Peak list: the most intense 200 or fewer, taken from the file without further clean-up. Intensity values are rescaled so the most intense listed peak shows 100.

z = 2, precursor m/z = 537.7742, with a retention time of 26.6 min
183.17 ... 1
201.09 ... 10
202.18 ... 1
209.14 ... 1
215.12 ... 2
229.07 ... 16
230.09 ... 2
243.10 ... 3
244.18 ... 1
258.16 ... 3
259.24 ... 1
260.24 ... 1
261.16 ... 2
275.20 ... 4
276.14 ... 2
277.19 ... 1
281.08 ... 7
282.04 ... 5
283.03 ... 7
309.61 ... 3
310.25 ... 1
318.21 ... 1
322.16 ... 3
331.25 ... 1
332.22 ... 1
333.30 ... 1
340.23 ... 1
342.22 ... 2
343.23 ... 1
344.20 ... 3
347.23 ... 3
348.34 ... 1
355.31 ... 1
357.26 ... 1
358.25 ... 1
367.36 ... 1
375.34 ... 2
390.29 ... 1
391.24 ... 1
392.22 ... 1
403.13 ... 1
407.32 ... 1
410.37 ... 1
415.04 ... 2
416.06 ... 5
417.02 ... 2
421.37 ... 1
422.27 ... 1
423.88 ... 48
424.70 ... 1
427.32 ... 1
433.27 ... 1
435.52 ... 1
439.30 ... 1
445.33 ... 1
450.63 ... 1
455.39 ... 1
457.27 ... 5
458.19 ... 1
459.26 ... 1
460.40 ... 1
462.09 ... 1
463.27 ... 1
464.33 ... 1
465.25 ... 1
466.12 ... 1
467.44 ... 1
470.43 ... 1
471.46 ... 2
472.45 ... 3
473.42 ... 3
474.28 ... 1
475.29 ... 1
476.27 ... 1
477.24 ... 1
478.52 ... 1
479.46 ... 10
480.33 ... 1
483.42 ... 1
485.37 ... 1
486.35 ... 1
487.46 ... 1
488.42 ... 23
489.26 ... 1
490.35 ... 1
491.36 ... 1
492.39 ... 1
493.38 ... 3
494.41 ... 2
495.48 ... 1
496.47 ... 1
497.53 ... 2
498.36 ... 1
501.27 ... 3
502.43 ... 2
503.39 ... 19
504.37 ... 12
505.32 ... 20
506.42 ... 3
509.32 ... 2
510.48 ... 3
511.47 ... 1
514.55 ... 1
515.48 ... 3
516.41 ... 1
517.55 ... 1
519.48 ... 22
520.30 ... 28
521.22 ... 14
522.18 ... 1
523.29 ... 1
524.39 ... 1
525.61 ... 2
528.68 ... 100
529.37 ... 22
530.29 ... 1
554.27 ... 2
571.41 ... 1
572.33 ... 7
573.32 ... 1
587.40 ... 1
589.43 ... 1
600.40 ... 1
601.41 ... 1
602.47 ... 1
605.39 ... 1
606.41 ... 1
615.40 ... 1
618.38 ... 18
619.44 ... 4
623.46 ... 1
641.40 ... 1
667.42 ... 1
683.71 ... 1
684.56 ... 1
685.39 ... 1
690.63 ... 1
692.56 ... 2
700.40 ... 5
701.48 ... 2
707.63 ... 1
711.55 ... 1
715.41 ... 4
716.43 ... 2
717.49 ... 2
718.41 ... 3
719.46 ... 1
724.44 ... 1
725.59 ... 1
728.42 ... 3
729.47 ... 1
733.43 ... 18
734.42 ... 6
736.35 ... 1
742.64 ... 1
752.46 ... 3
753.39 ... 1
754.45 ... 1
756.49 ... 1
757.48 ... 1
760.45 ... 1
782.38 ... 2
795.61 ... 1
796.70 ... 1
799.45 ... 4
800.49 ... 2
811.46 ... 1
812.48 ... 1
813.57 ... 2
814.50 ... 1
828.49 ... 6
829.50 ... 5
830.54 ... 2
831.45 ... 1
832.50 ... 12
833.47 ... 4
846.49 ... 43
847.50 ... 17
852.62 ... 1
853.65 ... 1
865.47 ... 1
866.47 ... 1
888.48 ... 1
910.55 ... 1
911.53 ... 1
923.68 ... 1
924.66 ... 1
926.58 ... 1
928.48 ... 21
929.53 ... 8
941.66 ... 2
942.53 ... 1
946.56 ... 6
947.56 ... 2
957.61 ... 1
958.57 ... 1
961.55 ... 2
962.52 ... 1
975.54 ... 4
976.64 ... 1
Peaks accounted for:
| m/z | ion |
|---|---|
| 347.23 | y3 |
| 503.39 | y4 |
| 618.38 | y5 |
| 733.43 | y6 |
| 846.49 | y7 |
| 423.88 | y7²⁺ |
| 975.54 | y8 |
| 488.42 | y8²⁺ |
| 229.07 | b2 |
| 342.22 | b3 |
| 457.27 | b4 |
| 572.33 | b5 |
| 728.42 | b6 |
| 799.45 | b7 |
| 928.48 | b8 |
| 258.16 | y2-H2O |
| 715.41 | y6-H2O |
| 828.49 | y7-H2O |
| 479.46 | y8-H2O²⁺ |
| 201.09 | a2 |
| 700.40 | a6 |
| 528.68 | parent-H2O²⁺ |
| 458.19 | b4 13C |
| 573.32 | b5 13C |
| 619.44 | y5 13C |
| 716.43 | y6-H2O 13C |
| 729.47 | b6 13C |
| 734.42 | y6 13C |
| 800.49 | b7 13C |
| 847.50 | y7 13C |
| 929.53 | b8 13C |
| 976.64 | y8 13C |
Best candidate: VELDDRAEK - firm
Mods: none | Formula: C44H75N13O18 | Calculated mass: 1073.5353 Da | Matched intensity: 53% | Bonds covered: 8 of 8 | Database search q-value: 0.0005 | Protein match: Threonine--tRNA ligase (thrS, Q189B8) | Protein positions: 567-575 | Species: Clostridioides difficile

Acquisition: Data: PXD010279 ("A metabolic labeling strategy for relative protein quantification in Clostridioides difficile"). The origin of the sample is Clostridioides difficile 630. Sample details: strain: 630Δerm; material: cells; extract: cytosolic protein fraction; medium: brain heart infusion (BHI) complex medium; time: late exponential phase; internal standard: 15N-labelled cells grown on 15N-CDCM. Digested with trypsin. Fragment spectra were generated by CID and measured on LTQ Orbitrap Velos. Expect fragment mass errors of up to 0.5 m/z.